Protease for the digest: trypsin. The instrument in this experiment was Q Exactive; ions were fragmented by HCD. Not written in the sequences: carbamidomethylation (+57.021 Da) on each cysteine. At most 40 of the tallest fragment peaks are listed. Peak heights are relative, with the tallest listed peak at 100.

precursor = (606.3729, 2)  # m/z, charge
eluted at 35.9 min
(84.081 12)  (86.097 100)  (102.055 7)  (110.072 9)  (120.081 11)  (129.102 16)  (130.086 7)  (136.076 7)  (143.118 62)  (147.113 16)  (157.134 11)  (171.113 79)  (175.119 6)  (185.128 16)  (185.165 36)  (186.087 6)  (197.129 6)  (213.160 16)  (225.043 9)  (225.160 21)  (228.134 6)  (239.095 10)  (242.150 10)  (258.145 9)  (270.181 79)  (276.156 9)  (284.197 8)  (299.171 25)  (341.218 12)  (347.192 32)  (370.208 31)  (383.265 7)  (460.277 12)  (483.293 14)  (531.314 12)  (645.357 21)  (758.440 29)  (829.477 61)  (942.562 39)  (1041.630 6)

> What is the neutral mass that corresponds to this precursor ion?
Applying (m/z − 1.00728) × 2 yields 1210.731 Da.

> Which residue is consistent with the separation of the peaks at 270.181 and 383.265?
The spacing of 113.084 matches leucine or isoleucine (L/I), whose residue mass is 113.084.

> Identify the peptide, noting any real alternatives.
* GLVIALNAIAEK (secure)

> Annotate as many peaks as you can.
  84.081 imm K-NH3
  86.097 imm L/I
  102.055 imm E
  129.102 y1-H2O
  130.086 y1-NH3
  143.118 a2
  147.113 y1
  157.134 internal IA-CO
  171.113 b2
  185.128 internal IA
  185.165 internal LV-CO
  186.087 internal NA
  213.160 internal LV
  228.134 internal LN
  258.145 y2-H2O
  270.181 b3
  276.156 y2
  284.197 internal VIA
  299.171 internal ALN
  347.192 y3
  370.208 internal ALNA
  383.265 b4
  460.277 y4
  531.314 y5
  645.357 y6
  758.440 y7
  829.477 y8
  942.562 y9
  1041.630 y10

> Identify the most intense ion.
Peak at m/z 86.097, assigned imm L/I: the immonium ion of leucine or isoleucine.

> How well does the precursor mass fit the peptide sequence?
The m/z should be 606.3715 in theory, so the error is +2.2 ppm.